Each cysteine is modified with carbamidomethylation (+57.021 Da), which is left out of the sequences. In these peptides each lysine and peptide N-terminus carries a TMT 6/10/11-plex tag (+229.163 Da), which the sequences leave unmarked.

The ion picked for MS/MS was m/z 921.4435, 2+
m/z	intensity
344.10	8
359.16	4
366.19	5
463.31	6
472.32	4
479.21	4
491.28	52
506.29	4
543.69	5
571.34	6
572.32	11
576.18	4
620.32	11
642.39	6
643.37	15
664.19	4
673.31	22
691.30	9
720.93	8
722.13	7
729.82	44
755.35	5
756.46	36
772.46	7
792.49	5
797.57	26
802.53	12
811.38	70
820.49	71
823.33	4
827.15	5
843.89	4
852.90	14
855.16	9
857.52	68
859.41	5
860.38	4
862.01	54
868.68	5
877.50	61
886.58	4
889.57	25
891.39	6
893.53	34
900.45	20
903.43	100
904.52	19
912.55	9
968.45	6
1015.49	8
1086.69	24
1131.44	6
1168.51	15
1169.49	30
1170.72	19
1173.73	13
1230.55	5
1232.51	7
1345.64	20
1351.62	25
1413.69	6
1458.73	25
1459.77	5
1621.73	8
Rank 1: NFPPSQDASGDLYTT
Certainty: confident, 99%
Also possible: -
Theoretical neutral mass: 1840.8682 Da
Mass error: +2.3 ppm
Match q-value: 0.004
Termini: one end was not made by the enzyme
Order not shown by the fragments: P3-S5
Peak labels:
* 756.46 = y7
* 1351.62 = y13
* 344.10 = b1
* 491.28 = b2
* 772.46 = b5
* 900.45 = b6
* 1015.49 = b7
* 1086.69 = b8
* 1173.73 = b9
* 1230.55 = b10
* 1345.64 = b11
* 1458.73 = b12
* 1621.73 = b13
* 366.19 = y3-H2O
* 479.21 = y4-H2O
* 571.34 = b3-NH3
* 755.35 = b5-NH3
* 463.31 = a2
* 912.55 = precursor-H2O(2+)
* 1459.77 = b12 isotope

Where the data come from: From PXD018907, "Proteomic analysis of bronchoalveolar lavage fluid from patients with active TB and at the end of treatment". Sample organism: Homo sapiens. Sample conditions: material: bronchoalveolar lavage fluid supernatant; mixed groups: active TB pretreatment and end of treatment in one TMT set; extract: albumin and IgG depleted, C18 StageTip fractionated peptides; fraction: fraction 2. enzyme=trypsin. How were the spectra acquired? On Orbitrap Fusion Lumos, using CID. Low-resolution MS/MS; allow 0.5 m/z on fragment masses.